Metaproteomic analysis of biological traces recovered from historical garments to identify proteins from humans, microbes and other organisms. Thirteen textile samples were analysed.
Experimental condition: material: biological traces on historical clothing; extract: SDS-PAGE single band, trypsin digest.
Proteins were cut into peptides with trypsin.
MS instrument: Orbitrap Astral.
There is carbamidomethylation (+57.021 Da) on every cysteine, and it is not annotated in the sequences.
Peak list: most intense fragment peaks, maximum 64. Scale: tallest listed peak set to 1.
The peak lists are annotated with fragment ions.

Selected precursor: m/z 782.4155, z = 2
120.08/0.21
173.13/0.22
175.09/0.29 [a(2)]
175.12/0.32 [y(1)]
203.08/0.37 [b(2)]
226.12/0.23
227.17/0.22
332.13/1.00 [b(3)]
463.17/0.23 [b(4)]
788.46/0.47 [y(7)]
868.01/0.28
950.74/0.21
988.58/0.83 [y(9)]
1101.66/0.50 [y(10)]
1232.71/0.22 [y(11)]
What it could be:
1) MAEMISLNITALTR [0.85]
Elemental formula: C66H118N18O21S2 | Monoisotopic mass: 1562.8160 Da | Error: +0.3 ppm | Backbone bonds with an ion: 6 of 13 | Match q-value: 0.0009 | Measured neutral mass: 1562.816 Da | Order taken from the database: M1-A2, S6-L7, N8-T13